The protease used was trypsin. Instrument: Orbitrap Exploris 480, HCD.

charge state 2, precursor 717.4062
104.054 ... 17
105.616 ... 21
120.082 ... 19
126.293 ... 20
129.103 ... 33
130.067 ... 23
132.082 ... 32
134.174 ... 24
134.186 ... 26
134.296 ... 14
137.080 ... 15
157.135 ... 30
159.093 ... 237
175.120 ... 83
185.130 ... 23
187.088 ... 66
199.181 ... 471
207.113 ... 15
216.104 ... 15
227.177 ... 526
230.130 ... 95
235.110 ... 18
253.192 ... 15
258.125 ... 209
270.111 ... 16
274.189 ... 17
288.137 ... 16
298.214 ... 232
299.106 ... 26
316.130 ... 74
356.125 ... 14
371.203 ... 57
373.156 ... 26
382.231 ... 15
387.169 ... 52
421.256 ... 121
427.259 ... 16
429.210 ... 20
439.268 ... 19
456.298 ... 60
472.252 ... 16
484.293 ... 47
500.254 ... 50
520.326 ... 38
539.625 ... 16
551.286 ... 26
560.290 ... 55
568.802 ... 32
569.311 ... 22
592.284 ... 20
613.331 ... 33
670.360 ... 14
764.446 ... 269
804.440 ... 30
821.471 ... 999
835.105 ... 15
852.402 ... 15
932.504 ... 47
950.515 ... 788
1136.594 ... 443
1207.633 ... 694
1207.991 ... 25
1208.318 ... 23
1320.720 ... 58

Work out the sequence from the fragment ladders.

The neutral mass is 1432.798 Da for the 2+ precursor at m/z 717.4062.

y series read C-terminus first; origin at water plus a proton (19.018):
y1 175.120: +156.102 = R
y2 274.189: +99.069 = V
y3 421.256: +147.067 = F
y4 520.326: +99.070 = V
y6 764.446: +244.120 = a gap consistent with F + P, or L/I + M
y7 821.471: +57.025 = G
y8 950.515: +129.044 = E
y9 1136.594: +186.079 = W
y10 1207.633: +71.039 = A
y11 1320.720: +113.087 = L/I
From the final y ion to the full peptide (MH+): 113.09 = L/I

Starting from a proton (1.007), the b series reads from the N-terminus:
b2 227.177: +226.170 = perhaps L/I + L/I
b3 298.214: +71.037 = A
b4 484.293: +186.079 = W
b5 613.331: +129.038 = E
b6 670.360: +57.029 = G

What the steps support is LLAWEG(244.120 Da)VFVR; they leave the rest open. I and L are not distinguished.

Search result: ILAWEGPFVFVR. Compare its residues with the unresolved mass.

- PF: calculated 244.121, observed 244.120
Total: 1432.787 Da calculated, 1432.798 Da from the precursor.

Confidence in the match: high, 99%
Fragment ions:
imm(F): 120.082
internal LA-CO: 157.135
imm(W): 159.093
y1: 175.120
internal LA: 185.130
a2: 199.181
b2: 227.177
internal AW-CO: 230.130
internal AW: 258.125
y2: 274.189
internal WE-CO: 288.137
b3: 298.214
internal WE: 316.130
internal AWE: 387.169
y3: 421.256
a4: 456.298
b4: 484.293
internal LAWE: 500.254
y4: 520.326
y9-NH3^2: 560.290
y9^2: 568.802
b5: 613.331
b6: 670.360
y6: 764.446
y7-NH3: 804.440
y7: 821.471
y8-H2O: 932.504
y8: 950.515
y9: 1136.594
y10: 1207.633
y11: 1320.720